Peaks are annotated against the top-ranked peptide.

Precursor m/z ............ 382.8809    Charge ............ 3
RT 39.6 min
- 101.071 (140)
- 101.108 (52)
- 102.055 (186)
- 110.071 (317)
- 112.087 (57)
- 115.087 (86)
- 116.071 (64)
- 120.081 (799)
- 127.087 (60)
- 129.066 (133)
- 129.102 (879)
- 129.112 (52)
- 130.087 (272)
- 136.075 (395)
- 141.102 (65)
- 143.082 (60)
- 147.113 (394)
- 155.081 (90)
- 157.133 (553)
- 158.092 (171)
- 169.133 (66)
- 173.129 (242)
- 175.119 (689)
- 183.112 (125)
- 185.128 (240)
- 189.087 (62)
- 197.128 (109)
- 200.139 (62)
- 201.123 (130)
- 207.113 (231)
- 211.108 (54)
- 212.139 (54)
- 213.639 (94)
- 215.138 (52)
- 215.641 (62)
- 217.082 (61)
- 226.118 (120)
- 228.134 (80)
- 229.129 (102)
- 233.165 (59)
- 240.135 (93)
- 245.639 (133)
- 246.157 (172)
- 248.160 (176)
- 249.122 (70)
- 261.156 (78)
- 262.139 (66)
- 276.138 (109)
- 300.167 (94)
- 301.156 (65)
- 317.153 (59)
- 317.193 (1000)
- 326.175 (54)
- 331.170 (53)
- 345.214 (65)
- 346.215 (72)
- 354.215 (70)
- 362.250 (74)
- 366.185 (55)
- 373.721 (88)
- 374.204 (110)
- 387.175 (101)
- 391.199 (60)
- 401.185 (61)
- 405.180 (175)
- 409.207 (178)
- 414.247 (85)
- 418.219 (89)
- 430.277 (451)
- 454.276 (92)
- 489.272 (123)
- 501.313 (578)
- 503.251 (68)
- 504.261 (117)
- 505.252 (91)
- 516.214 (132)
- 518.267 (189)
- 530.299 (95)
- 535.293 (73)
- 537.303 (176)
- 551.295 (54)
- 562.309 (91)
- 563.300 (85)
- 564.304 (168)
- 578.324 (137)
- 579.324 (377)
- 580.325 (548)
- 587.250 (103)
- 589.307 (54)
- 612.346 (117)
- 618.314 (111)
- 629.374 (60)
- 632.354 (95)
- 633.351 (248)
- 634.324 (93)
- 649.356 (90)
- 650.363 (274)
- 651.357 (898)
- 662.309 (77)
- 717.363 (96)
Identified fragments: 175.119 = y1 +R, 246.157 = y2 +A, 317.193 = y3 +A, 430.277 = y4 +I, 215.641 = y4++, 501.313 = y5 +A, 629.374 = y6 +Q, 276.138 = b2 +M(+15.99)K, 405.180 = b3 +E, 518.267 = b4 +I, 717.363 = b6 +QA, 158.092 = y1-NH3, 229.129 = y2-NH3, 300.167 = y3-NH3, 612.346 = y6-NH3, 212.139 = b2-CH4SO, 101.071 = Imm-Q, 101.108 = Imm-K, 102.055 = Imm-E, 112.087 = Imm-R-NH3, 129.112 = Imm-R
Peptide call: M(+15.99)KEIQAIAAR
Confidence: 99%
Formula: C48H87N15O15S; Mass error: -1.6 ppm; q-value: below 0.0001; Source protein: Laminin subunit beta-3 (Lamb3, Q61087); Position in protein: 928-937; Organism: Mus musculus; Observed mass: 1145.621 Da

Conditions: Sample source (organism): Mus musculus. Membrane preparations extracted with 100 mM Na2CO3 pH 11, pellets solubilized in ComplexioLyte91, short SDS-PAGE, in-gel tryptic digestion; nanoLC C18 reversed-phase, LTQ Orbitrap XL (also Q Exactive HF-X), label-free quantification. The enzyme used for digestion was trypsin.